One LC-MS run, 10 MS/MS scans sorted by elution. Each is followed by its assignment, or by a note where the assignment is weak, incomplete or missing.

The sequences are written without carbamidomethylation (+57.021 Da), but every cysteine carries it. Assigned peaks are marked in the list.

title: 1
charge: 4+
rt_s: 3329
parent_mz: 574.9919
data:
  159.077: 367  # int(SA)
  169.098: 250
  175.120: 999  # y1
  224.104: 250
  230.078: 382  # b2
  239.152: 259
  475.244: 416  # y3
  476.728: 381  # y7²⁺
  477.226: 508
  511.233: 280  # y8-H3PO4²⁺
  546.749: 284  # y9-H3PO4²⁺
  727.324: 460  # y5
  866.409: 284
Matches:
* DNQKPNDHSAAS[Phospho]PQDHYHR (high, 90%)
Error: -1.0 ppm | Bond coverage: 5 of 18 | From protein: Phorbol ester/diacylglycerol-binding protein unc-13 (unc-13, P27715)

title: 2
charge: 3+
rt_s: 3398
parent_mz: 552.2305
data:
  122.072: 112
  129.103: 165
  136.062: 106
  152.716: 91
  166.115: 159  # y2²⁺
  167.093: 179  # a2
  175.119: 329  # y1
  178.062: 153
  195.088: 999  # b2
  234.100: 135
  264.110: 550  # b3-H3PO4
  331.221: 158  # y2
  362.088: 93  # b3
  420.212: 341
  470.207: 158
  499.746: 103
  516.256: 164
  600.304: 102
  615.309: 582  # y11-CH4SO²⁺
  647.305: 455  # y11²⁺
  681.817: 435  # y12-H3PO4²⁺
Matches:
* GHS[Phospho]PTPGQYM[Oxidation]GDRR (high, 90%)
Error: -1.3 ppm | Bond coverage: 4 of 13 | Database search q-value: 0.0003 | From protein: RRM domain-containing protein (rsp-8, Q9XTZ2)

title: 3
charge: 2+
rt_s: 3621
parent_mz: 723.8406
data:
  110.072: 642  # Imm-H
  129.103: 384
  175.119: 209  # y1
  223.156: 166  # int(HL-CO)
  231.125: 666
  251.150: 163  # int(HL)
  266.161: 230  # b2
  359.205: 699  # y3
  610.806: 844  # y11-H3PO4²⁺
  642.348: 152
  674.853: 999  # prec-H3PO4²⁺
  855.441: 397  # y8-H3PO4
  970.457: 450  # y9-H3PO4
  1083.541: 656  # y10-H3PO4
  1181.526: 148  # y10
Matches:
* KHLDEQGLS[Phospho]PSR (very high, 98%)
Error: +0.2 ppm | Bond coverage: 3 of 11 | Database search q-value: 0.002 | From protein: RIIa domain-containing protein (CELE_F39H12.3, Q20199)

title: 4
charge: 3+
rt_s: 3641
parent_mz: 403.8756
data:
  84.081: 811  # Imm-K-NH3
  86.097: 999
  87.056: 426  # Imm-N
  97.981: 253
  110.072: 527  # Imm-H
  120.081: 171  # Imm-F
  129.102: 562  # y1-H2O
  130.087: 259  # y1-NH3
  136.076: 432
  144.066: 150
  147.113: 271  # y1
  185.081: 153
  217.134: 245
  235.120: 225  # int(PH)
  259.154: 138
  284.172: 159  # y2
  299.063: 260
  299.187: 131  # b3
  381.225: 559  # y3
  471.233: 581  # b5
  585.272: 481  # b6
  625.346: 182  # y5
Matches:
* RAAGDNPFPHK (very high, 99%)
Error: -0.1 ppm | Bond coverage: 6 of 10 | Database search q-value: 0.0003 | From protein: Lysine--tRNA ligase (kars-1, Q22099)

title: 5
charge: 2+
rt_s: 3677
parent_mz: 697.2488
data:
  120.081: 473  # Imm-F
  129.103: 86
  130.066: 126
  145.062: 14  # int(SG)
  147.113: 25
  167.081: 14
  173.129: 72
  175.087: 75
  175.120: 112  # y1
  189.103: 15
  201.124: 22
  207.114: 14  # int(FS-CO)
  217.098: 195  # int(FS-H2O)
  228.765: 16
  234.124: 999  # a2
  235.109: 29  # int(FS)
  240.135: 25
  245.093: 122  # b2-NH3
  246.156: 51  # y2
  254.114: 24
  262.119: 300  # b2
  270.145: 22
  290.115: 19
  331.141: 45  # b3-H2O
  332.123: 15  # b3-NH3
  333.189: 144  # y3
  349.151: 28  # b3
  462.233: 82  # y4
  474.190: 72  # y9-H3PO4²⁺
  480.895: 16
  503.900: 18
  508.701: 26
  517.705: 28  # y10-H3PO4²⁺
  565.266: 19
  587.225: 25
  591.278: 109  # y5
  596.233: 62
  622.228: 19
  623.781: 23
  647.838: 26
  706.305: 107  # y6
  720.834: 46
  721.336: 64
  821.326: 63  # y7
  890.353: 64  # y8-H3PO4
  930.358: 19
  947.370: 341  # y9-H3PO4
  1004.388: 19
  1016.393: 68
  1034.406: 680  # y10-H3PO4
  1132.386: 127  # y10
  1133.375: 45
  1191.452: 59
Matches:
* NFSGS[Phospho]DDEESAR (very high, 99%)
Error: -0.0 ppm | Bond coverage: 9 of 11 | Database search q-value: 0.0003 | From protein: Bromo domain-containing protein (pbrm-1, G5EEY5)

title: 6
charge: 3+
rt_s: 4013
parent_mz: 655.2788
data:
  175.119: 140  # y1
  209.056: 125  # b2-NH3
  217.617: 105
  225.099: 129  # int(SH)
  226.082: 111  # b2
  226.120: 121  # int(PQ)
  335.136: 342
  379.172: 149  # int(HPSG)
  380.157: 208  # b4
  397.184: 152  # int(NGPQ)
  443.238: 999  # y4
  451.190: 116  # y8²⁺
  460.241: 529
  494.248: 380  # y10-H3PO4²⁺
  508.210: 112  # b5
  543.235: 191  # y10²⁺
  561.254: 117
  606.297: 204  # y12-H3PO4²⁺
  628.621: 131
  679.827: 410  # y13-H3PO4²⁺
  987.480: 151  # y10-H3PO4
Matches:
* [Gln->pyro-Glu]-QNGPQFSHPSGPHS[Phospho]PGNR (high, 85%)
Error: +1.2 ppm | Bond coverage: 7 of 17 | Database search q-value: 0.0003 | From protein: Protein PAT1 homolog 1 (patr-1, Q20374)

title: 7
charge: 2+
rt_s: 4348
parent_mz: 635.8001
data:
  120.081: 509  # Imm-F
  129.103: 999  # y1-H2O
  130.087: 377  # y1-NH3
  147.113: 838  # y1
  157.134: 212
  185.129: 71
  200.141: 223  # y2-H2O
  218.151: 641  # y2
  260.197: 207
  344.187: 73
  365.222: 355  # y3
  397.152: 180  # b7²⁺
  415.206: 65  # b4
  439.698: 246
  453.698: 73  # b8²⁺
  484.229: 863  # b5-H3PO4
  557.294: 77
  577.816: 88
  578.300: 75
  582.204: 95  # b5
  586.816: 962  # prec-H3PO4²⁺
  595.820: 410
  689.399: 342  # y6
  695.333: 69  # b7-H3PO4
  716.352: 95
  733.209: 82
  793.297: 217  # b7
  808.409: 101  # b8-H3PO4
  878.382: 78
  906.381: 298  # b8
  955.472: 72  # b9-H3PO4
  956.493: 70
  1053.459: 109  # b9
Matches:
* SGRNS[Phospho]PNIFAK (very high, 98%)
Error: -0.8 ppm | Bond coverage: 6 of 10 | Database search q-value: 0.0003 | From protein: Nuclear migration and anchoring protein unc-84 (unc-84, Q20745)

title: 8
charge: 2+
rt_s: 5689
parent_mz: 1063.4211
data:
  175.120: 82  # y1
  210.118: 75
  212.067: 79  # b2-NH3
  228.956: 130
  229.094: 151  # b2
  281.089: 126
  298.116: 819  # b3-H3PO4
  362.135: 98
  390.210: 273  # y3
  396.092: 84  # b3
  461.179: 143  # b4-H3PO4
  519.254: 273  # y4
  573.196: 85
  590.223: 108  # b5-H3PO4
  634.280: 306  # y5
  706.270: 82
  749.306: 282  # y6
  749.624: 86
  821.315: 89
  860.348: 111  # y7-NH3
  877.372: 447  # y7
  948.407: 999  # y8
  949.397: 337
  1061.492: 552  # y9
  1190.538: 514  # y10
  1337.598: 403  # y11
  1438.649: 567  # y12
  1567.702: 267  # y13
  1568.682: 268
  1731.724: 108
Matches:
* NNS[Phospho]YETFELAQDDETNR (very high, 99%)
Error: +0.1 ppm | Bond coverage: 14 of 16 | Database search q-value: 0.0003 | From protein: Tensin homolog (tns-1, H2L045)

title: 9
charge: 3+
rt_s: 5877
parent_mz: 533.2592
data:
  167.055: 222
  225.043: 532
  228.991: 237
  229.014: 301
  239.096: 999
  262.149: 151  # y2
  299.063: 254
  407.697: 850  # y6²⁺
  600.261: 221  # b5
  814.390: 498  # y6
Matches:
* VNEQELAPY[Phospho]LVSR (high, 85%)
Error: +0.6 ppm | Bond coverage: 3 of 12 | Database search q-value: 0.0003 | From protein: Serine/threonine-protein kinase PRP4 homolog (prpf-4, Q19727)

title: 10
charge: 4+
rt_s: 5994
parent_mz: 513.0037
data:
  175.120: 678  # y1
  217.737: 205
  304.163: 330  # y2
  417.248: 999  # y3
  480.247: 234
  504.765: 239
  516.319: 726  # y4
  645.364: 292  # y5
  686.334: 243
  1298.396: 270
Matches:
* NAS[Phospho]PKPPRS[Phospho]PVLEVLER (moderate, 80%)
* QKT[Phospho]LEHTMAERQVLER (very low, 10%)

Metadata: Sample organism: Caenorhabditis elegans. The study asks how C. elegans encodes a learned salt concentration, and seeks neuronal targets of the kinase PKC-1. Neuron-specific proteins were biotinylated by pan-neuronal TurboID and enriched with streptavidin. Total and phosphopeptide profiles were then compared between pkc-1 loss-of-function mutants and worms expressing gain-of-function pkc-1 pan-neuronally, in triplicate. Young adult worms sonicated in PTS buffer; biotinylated proteins enriched on streptavidin agarose; reduced, alkylated, trypsin digested, detergent removed, C18 desalted. Experimental condition: material: whole animals, neuronal proteins labelled by TurboID; genotype: pan-neuronal pkc-1(A160E) gain of function; pan-neuronal TurboID; time: young adult; extract: streptavidin-enriched proteins, phosphopeptides. Protease for the digest: trypsin. Fragmentation by HCD; spectra measured on Q Exactive HF.